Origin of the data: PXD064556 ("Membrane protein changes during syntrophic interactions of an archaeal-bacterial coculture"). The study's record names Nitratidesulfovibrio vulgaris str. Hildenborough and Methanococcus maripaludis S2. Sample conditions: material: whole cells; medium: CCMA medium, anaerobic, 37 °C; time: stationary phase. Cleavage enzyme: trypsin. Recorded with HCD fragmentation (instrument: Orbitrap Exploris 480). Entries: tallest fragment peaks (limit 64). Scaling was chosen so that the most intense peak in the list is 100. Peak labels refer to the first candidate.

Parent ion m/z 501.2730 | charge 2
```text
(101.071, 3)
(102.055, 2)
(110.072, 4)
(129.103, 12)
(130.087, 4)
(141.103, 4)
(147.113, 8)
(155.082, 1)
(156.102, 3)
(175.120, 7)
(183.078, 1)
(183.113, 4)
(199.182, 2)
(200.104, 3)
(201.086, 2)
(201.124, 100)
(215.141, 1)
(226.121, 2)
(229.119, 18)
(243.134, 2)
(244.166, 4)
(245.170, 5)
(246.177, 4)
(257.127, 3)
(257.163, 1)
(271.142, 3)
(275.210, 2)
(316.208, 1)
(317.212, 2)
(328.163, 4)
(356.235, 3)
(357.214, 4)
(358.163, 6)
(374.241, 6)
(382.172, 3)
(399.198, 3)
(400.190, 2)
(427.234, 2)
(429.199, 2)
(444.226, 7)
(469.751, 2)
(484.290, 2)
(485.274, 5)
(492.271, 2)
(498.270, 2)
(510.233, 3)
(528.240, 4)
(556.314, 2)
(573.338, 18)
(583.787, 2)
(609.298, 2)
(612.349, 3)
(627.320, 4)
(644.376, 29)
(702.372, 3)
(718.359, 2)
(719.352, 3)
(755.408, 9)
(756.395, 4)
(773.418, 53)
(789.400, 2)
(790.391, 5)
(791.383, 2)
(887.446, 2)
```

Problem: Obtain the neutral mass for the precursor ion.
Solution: The expression (m/z − 1.00728) × 2 evaluates to 1000.531 Da.

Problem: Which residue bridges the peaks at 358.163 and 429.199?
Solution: It works out to 71.036, which fits alanine (A) (residue mass 71.037).

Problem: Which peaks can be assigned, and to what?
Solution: 101.071 -> immonium Q, 102.055 -> immonium E, 129.103 -> y1-H2O, 130.087 -> y1-NH3, 147.113 -> y1, 183.078 -> internal EA-H2O, 200.104 -> internal AQ, 201.086 -> internal EA, 201.124 -> a2, 215.141 -> internal IE-CO, 229.119 -> b2, 243.134 -> internal IE, 257.127 -> internal QQ, 271.142 -> internal AAQ, 328.163 -> internal AQQ, 357.214 -> y3-NH3, 358.163 -> b3, 374.241 -> y3, 399.198 -> internal AAQQ, 427.234 -> internal AQQV, 429.199 -> b4, 484.290 -> y4-H2O, 485.274 -> y4-NH3, 556.314 -> y5-NH3, 573.338 -> y5, 644.376 -> y6, 755.408 -> y7-H2O, 756.395 -> y7-NH3, 773.418 -> y7

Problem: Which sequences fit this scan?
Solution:
1. DIEAAQQVK, probability 0.99